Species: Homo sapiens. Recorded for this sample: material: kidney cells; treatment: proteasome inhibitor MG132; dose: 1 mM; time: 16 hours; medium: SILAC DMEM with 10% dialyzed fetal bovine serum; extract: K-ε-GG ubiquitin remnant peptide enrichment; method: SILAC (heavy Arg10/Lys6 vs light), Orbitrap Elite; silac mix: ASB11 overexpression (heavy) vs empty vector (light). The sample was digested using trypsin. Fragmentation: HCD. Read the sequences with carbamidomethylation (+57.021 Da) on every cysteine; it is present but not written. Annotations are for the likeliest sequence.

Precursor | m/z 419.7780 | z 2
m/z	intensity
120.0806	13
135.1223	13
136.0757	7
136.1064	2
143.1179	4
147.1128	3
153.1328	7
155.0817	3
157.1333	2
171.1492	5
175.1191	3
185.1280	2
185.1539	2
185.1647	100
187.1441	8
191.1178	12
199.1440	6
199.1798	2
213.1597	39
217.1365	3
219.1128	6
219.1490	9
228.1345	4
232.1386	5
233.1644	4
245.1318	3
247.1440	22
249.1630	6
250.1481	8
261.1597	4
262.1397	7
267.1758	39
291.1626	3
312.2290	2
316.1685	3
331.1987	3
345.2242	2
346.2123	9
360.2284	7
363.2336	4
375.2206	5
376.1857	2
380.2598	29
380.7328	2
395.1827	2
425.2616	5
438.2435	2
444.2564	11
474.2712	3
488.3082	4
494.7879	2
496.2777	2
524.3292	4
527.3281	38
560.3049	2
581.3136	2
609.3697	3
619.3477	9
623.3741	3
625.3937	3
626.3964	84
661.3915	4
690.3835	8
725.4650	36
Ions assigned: y1 +K(+6) 153.1328 | y2 +N 267.1758 | y3 +L 380.2598 | y4 +F 527.3281 | y5 +V 626.3964 | b2 +VI 213.1597 | b3 +V 312.2290 | y1-H2O 135.1223 | y1-NH3 136.1064 | y2-H2O 249.1630 | y2-NH3 250.1481 | y3-NH3 363.2336 | y5-NH3 609.3697 | a2 185.1647 | int. VF-CO 219.1490 | int. LN 228.1345 | int. FL-CO 233.1644 | int. VF 247.1440 | int. FL 261.1597 | int. IVF 360.2284 | int. VFLN 474.2712 | imm. F 120.0806
Assignment: VIVFLNK(+6), 99%
Modified residues: a heavy SILAC label on K7
Monoisotopic mass: 837.5420 Da
Share of listed intensity explained: 67%
Bond coverage: 5 of 6
Species: Homo sapiens
Observed mass: 837.541 Da
Residues the ladder does not order: V1-I2